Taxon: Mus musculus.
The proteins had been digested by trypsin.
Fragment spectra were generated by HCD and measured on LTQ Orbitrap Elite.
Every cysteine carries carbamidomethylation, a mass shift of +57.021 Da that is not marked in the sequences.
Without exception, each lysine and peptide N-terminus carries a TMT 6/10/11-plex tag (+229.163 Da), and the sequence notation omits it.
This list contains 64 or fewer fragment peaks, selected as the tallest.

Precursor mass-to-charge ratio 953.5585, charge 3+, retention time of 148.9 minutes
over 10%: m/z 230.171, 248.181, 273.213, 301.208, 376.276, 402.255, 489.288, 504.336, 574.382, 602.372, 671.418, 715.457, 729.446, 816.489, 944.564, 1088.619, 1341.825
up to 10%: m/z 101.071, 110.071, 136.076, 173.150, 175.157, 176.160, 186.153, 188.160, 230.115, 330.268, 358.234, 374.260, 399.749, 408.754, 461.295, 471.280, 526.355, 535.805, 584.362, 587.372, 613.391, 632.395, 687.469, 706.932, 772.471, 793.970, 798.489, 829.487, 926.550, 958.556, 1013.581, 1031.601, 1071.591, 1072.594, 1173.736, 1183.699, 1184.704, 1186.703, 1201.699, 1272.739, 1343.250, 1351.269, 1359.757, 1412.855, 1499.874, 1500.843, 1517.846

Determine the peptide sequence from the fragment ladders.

Precursor m/z 953.5585 at 3+ works out to 2857.654 Da neutral mass.

Reading the y ions from the C-terminus, with water plus a proton (19.018) as the start:
y1 376.276: +357.258 = K(+229.16)
y2 504.336: +128.060 = Q
y? 632.395: +128.059 = tentatively Q, or A + G, order unknown
y? 729.446: +97.051 = P
y? 1173.736: +444.290 = tentatively K(+229.16) + S, order unknown
y? 1341.825: +168.089 = tentatively A + P, order unknown
y? 1412.855: +71.030 = A
Remainder from the last y ion to MH+: 1445.81 = a stretch that the mass alone does not identify

Beginning at a proton (1.007), read the b ions from the N-terminus:
b1 301.208: +300.201 = A with the terminal +229.16
b2 402.255: +101.047 = T
b3 489.288: +87.033 = S
b4 602.372: +113.084 = L/I
b5 715.457: +113.085 = L/I
b7 944.564: +229.107 = tentatively Q + T, order unknown
b8 1031.601: +87.037 = S
b9 1088.619: +57.018 = G
b10 1201.699: +113.080 = L/I
b11 1272.739: +71.040 = A
b? 1517.846: +245.107 = a stretch that the mass alone does not identify

Across the two ladders, b 1272.739 to the complement of y 1412.855: 174.07 = a mass that would fit S + S

The steps fix ATSLL[229.107 Da]SGLA[174.07 Da]A[168.089 Da][444.290 Da]P[128.059 Da]QK, where a mass stands for residues that they leave open. I and L are not distinguished.

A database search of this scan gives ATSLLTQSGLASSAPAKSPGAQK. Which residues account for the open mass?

- TQ: calculated 229.106, observed 229.107
- SS: calculated 174.064, observed 174.07
- PA: calculated 168.090, observed 168.089
- K(tmt)S: calculated 444.290, observed 444.290
- GA: calculated 128.059, observed 128.059
Its calculated mass is 2857.648 Da, and the precursor gives 2857.654.

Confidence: secure
Ion assignments: 230.171 -> tag ion, 602.372 -> b4, 729.446 -> y5, 715.457 -> b5, 489.288 -> b3, 1341.825 -> y9, 671.418 -> y9^2, 301.208 -> b1, 376.276 -> y1, 1088.619 -> b9, 402.255 -> b2, 944.564 -> b7, 273.213 -> a1, 504.336 -> y2, 1201.699 -> b10, 1173.736 -> y7, 461.295 -> a3, 798.489 -> b6-H2O, 1031.601 -> b8, 1272.739 -> b11, 632.395 -> y4, 230.115 -> internal TQ, 613.391 -> internal PAKS, 706.932 -> y10^2, 1183.699 -> b10-H2O, 526.355 -> internal PAK, 374.260 -> a2, 1517.846 -> b14, 793.970 -> y12^2, 584.362 -> b4-H2O, 926.550 -> b7-H2O, 1412.855 -> y10, 101.071 -> immonium Q, 829.487 -> y13^2, 587.372 -> y7^2, 471.280 -> b3-H2O, 1072.594 -> b9-NH3+i, 1071.591 -> b9-NH3, 1013.581 -> b8-H2O